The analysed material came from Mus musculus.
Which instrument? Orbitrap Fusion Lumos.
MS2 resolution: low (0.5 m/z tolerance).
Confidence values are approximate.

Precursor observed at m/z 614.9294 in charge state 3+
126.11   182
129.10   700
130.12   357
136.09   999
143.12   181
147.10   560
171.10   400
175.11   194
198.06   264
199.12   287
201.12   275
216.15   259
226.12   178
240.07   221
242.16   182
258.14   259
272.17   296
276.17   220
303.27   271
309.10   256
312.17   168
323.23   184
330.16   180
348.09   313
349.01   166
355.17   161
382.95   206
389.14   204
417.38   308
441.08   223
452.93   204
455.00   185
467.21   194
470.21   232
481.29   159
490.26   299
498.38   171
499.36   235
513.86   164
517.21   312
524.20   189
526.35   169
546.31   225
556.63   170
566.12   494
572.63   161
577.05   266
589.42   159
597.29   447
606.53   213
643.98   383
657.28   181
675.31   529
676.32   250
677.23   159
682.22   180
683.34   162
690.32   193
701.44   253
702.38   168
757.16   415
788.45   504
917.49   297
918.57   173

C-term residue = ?
It is lysine (K).

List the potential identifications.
{"QSQDGS[+79.9663]DKEIEENGVK": "very high, 99%"}

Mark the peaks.
147.10 (y1), 303.27 (y3), 417.38 (y4), 546.31 (y5), 675.31 (y6), 788.45 (y7), 917.49 (y8), 216.15 (b2), 129.10 (y1-H2O), 643.98 (y12-H3PO4 2+), 701.44 (y13-H3PO4 2+), 199.12 (b2-NH3), 676.32 (y6 isotope), 918.57 (y8 isotope)

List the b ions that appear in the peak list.
b2.